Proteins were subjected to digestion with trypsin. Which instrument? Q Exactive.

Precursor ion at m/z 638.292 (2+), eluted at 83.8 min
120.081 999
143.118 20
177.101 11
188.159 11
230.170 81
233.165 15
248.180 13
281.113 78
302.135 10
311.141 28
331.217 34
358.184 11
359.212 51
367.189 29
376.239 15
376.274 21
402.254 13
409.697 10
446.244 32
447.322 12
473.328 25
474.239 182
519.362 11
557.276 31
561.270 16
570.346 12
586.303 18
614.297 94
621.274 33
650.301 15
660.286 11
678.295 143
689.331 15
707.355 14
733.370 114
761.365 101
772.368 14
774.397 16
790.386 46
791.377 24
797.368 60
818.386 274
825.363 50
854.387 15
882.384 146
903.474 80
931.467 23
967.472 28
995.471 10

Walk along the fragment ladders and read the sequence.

The uncharged mass of the precursor at m/z 638.292 (2+) is 1274.569 Da.

b series, N-terminal residue first, counted from a proton (1.007):
b1 359.212: +358.205 = E with the terminal +229.16
b2 474.239: +115.027 = D
b3 621.274: +147.035 = M(+15.99)
b4 678.295: +57.021 = G
b5 825.363: +147.068 = F
b6 882.384: +57.021 = G
b7 995.471: +113.087 = L/I
Difference between MH+ less water and the last b ion: 262.10 = possibly D + F, or M + M

These singly charged ions give only part of the sequence: (+229.16)-EDM(+15.99)GFGL[262.10 Da]. Leu and Ile weigh the same, so both are written L.

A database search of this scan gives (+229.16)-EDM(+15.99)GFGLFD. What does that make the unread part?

262.10 = FD (calculated 262.095)
Total: 1274.569 Da calculated, 1274.569 Da from the precursor.

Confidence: high
Fragment assignments: F immonium 120.081; b(6)-CH4SO 818.386; b(2) 474.239; b(6) 882.384; b(4) 678.295; b(5)-CH4SO 761.365; b(4)-CH4SO 614.297; whole tag 230.170; y(2) 281.113; a(5) 797.368; b(1) 359.212; b(5) 825.363; a(1) 331.217; b(3) 621.274; a(2) 446.244; b(3)-CH4SO 557.276; a(7) 967.472; b(7)-CH4SO 931.467; a(6) 854.387; a(4) 650.301; b(4)-H2O 660.286; b(7) 995.471